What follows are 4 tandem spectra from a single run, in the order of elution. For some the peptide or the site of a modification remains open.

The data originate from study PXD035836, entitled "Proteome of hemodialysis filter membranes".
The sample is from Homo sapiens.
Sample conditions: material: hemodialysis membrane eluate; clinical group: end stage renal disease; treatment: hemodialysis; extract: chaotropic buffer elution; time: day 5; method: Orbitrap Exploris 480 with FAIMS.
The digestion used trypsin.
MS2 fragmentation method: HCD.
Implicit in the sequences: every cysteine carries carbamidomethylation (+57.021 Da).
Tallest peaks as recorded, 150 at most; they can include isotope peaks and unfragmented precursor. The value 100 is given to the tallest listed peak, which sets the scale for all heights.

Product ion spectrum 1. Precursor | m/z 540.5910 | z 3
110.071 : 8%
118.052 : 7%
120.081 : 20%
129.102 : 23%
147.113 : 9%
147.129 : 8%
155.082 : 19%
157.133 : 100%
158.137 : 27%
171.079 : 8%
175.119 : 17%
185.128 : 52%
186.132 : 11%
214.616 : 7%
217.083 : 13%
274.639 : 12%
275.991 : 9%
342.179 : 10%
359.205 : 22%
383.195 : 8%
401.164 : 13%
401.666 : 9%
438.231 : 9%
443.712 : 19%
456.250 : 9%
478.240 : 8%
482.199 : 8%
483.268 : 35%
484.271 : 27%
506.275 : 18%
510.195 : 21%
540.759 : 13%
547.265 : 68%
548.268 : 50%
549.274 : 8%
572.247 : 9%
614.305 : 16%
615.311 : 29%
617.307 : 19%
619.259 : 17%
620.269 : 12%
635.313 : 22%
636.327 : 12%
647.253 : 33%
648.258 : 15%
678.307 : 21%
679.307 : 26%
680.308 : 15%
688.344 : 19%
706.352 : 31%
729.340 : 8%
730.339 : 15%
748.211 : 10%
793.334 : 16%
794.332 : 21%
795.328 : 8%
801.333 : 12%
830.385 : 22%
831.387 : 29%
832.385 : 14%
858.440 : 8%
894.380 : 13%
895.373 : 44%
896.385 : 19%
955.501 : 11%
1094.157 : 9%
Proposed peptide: ESSSHHPGIAE(-h2o)FPSR
Match confidence: 50%
Competing matches: none
Labelled peaks: 110.071 [H immonium] | 120.081 [F immonium] | 175.119 [y1] | 217.083 [b2] | 342.179 [y3-NH3] | 359.205 [y3] | 401.164 [b8-H2O 2+] | 401.666 [b8-H2O 2+ 13C] | 506.275 [y4] | 510.195 [b5-H2O] | 615.311 [y11 2+] | 617.307 [y5] | 647.253 [b6-H2O] | 648.258 [b6-H2O 13C] | 688.344 [y6] | 801.333 [b8-H2O] | 858.440 [y8] | 955.501 [y9]

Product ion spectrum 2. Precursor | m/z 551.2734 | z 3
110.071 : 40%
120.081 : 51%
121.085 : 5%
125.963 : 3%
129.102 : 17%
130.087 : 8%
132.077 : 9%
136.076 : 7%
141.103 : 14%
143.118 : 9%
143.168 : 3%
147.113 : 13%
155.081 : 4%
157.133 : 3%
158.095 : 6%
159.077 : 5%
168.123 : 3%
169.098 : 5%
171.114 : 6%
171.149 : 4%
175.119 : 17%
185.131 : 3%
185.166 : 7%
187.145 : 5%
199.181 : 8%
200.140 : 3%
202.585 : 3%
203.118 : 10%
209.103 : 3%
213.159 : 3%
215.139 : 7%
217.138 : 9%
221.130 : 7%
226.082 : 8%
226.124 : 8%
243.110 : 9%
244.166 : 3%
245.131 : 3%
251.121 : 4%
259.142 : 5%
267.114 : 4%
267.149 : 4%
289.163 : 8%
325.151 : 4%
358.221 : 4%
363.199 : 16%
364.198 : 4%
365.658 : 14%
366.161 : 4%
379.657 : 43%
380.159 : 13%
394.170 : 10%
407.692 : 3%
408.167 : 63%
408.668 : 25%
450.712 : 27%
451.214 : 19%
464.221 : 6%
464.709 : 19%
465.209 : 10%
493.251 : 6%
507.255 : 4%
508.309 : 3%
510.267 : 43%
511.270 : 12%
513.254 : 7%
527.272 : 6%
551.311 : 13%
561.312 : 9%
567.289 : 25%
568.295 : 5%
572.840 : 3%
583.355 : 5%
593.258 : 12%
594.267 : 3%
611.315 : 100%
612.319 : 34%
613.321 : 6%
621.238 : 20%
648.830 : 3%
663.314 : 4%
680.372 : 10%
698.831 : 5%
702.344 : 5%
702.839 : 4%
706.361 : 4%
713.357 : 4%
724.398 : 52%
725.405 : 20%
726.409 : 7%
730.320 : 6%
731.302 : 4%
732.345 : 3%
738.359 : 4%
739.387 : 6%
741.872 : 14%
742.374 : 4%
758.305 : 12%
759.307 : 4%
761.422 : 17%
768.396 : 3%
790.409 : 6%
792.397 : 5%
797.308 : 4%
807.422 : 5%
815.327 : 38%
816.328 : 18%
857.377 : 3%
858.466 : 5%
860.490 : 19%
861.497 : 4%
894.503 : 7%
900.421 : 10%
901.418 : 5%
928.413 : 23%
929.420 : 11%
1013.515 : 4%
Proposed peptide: APGELEHGLITFSTR and an aluminium ion in place of three protons (+23.958 Da), position not fixed by the fragments
Match confidence: 90%
Competing matches: none
Labelled peaks: 110.071 [H immonium] | 120.081 [F immonium] | 121.085 [F immonium 13C] | 141.103 [a2] | 143.118 [int(GL-CO)] | 155.081 [int(PG)] | 169.098 [b2] | 171.114 [int(GL)] | 175.119 [y1] | 187.145 [int(IT-CO)] | 215.139 [int(IT)] | 259.142 [y2-NH3] | 363.199 [y3] | 379.657 [b7 2+] | 380.159 [b7 2+ 13C] | 408.167 [b8 2+] | 408.668 [b8 2+ 13C] | 464.709 [b9 2+] | 465.209 [b9 2+ 13C] | 510.267 [y4] | 511.270 [y4 13C] | 611.315 [y5] | 612.319 [y5 13C] | 613.321 [y5 13C2] | 724.398 [y6] | 725.405 [y6 13C] | 726.409 [y6 13C2] | 758.305 [b7] | 759.307 [b7 13C] | 815.327 [b8] | 816.328 [b8 13C] | 894.503 [y8] | 900.421 [a9] | 901.418 [a9 13C] | 928.413 [b9] | 929.420 [b9 13C]

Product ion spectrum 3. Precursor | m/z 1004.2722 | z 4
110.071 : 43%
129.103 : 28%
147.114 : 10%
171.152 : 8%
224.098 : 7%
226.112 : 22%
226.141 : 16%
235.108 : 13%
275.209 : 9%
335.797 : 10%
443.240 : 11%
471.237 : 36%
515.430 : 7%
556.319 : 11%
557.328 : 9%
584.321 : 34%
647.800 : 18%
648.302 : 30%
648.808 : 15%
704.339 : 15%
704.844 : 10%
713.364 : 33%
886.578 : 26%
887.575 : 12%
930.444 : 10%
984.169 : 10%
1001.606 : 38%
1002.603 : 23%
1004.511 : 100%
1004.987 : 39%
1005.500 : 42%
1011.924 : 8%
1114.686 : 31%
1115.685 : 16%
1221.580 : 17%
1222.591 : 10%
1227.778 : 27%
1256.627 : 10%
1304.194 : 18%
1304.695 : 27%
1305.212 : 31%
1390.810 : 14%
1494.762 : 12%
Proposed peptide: SFVHLEPMSHELPCGHTQTVQAHYILN(deam)GGTLLGLKK
Match confidence: 90%
Competing matches: none
Bonds covered: 12 of 35
Labelled peaks: 110.071 [H immonium] | 129.103 [y1-H2O] | 147.114 [y1] | 235.108 [b2] | 275.209 [y2] | 443.240 [a4] | 471.237 [b4] | 584.321 [b5] | 647.800 [b11 2+] | 704.339 [b12 2+] | 704.844 [b12 2+ 13C] | 713.364 [b6] | 886.578 [y9] | 887.575 [y9 13C] | 1001.606 [y10] | 1002.603 [y10 13C] | 1114.686 [y11] | 1115.685 [y11 13C] | 1227.778 [y12] | 1304.194 [y24 2+] | 1304.695 [y24 2+ 13C]

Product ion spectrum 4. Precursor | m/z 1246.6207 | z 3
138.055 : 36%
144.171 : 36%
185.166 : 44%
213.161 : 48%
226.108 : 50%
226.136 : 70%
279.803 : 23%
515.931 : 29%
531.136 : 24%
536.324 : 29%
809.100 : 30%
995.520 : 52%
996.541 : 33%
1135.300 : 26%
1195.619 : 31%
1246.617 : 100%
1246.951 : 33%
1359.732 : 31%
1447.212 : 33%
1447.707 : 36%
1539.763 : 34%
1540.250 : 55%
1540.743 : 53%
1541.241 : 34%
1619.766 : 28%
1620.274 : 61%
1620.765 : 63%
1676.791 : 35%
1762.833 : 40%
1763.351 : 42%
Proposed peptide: VLATLCGQESTDTERAPGKDTFYSLGSSLDITFR as its M+2 isotope
Match confidence: 60%
Competing matches: none
Labelled peaks: 185.166 [a2] | 213.161 [b2] | 536.324 [y4] | 995.520 [y9] | 1195.619 [y11] | 1447.212 [y26 2+] | 1447.707 [y26 2+ 13C] | 1539.763 [y28 2+] | 1619.766 [y29 2+] | 1620.274 [y29 2+ 13C] | 1620.765 [y29 2+ 13C2]